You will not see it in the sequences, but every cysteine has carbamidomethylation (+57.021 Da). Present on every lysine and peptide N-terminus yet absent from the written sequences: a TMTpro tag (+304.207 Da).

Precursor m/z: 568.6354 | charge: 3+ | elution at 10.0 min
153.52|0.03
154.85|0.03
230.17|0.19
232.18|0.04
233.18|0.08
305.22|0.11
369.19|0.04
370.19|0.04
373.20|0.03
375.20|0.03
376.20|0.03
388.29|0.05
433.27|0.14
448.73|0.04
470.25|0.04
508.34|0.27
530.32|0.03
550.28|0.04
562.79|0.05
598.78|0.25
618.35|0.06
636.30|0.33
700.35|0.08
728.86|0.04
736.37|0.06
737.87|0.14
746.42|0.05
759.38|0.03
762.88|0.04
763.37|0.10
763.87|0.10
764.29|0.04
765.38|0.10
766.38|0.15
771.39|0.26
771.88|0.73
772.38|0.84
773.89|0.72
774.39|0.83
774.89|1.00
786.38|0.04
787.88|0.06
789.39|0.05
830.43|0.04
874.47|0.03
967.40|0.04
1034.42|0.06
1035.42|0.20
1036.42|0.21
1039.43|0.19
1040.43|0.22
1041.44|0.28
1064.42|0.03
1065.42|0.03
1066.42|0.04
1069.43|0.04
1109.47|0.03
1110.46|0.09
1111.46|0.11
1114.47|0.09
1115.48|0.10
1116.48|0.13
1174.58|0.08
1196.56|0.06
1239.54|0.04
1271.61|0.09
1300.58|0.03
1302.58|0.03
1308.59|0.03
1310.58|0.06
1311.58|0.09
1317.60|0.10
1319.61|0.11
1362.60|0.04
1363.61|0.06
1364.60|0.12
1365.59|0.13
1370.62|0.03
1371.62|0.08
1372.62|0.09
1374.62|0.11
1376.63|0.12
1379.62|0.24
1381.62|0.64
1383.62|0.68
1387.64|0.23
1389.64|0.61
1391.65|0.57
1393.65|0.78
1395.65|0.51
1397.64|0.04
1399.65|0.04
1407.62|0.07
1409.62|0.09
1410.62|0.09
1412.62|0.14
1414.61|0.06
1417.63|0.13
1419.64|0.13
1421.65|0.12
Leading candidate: QGQQQAGGDGK plus a sodium ion in place of a proton (+21.982 Da), site not determined
Estimated probability: 40%
Not ruled out: none close
Measured neutral mass: 1702.884 Da
Fragment ions: 305.22 is cleaved tag, 433.27 is b1, 508.34 is y2, 618.35 is b3, 746.42 is b4, 830.43 is y6, 874.47 is b5, 1196.56 is b9

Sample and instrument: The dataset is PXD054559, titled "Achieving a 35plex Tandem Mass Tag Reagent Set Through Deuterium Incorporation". The sample originates from Homo sapiens. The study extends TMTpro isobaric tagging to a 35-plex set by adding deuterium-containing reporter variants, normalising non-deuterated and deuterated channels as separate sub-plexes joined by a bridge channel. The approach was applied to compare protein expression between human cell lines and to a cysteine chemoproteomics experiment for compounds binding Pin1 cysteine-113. Sample conditions: material: cells. The protease here was trypsin. Dissociation method: HCD.